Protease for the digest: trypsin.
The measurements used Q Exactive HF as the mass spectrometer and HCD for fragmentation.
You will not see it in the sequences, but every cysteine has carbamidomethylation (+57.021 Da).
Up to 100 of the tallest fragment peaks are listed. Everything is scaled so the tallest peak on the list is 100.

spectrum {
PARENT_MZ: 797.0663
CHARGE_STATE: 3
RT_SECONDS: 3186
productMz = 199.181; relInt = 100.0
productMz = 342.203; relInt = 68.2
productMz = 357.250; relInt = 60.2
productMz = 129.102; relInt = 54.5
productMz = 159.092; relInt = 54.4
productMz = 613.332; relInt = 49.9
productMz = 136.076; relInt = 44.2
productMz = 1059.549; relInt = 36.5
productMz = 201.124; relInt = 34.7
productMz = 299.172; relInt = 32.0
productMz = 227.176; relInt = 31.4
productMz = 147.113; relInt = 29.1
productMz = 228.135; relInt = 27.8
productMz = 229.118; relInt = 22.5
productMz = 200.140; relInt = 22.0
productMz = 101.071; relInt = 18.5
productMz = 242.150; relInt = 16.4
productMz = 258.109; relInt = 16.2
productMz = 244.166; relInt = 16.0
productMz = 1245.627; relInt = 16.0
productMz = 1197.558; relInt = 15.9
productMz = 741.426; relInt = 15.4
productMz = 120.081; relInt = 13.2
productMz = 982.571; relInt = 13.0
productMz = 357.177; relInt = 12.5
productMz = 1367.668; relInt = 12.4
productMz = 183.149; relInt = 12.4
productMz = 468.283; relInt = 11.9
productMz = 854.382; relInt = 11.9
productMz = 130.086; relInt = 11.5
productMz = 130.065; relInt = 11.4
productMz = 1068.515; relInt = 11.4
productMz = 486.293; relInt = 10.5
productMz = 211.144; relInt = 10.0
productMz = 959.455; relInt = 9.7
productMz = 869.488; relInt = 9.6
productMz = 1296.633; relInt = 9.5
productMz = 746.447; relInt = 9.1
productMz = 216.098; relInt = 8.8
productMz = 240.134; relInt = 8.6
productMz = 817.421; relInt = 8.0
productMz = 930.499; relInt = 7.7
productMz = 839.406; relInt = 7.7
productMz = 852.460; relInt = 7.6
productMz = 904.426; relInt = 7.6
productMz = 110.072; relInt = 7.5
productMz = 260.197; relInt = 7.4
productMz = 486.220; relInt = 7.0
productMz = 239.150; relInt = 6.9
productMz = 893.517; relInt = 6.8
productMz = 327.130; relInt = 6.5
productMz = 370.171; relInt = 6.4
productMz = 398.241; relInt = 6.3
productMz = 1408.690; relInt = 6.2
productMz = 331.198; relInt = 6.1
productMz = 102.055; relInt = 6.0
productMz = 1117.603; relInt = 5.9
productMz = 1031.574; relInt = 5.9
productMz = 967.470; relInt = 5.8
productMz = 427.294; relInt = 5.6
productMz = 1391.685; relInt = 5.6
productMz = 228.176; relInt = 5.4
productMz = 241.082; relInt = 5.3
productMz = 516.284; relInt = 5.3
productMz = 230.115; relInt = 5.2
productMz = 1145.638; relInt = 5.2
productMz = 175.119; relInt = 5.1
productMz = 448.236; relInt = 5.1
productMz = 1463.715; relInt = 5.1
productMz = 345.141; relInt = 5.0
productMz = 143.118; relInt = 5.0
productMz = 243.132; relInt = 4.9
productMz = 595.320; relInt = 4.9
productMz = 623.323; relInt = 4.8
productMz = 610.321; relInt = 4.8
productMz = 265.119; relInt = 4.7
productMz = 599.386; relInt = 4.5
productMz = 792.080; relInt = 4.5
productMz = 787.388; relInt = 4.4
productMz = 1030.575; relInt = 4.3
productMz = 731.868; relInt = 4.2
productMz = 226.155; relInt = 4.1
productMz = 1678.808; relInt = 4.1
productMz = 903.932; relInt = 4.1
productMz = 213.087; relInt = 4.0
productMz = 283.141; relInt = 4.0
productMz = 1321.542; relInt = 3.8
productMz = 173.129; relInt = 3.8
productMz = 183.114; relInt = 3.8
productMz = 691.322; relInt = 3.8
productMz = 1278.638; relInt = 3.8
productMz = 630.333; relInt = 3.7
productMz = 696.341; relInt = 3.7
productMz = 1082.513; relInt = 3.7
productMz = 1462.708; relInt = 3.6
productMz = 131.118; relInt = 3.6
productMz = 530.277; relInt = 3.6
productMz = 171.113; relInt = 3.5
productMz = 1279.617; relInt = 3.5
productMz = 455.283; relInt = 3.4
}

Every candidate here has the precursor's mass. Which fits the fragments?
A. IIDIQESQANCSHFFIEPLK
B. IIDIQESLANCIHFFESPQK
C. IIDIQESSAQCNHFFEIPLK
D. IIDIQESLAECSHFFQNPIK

Choose A, IIDIQESQANCSHFFIEPLK.

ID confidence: confident, 99%
Assigned peaks:
y_1	147.113
y_2	260.197
y_3	357.250
y_4	486.293
y_5	599.386
y_6	746.447
y_7	893.517
y_8	1030.575
y_9	1117.603
y_11	1391.685
y_11^2	696.341
y_12	1462.708
y_12^2	731.868
y_14^2	839.406
y_15^2	903.932
b_2	227.176
b_3	342.203
b_4	455.283
y_1-H2O	129.102
y_1-NH3	130.086
y_4-H2O	468.283
y_13-NH3^2	787.388
y_16-NH3^2	959.455
a_2	199.181
a_4	427.294
QES-H2O internal	327.130
QES internal	345.141
DIQ internal	357.177
DIQE internal	486.220
imm(Q)	101.071
imm(E)	102.055
imm(H)	110.072
imm(F)	120.081
y_15^2 isotope	904.426
y_12 isotope	1463.715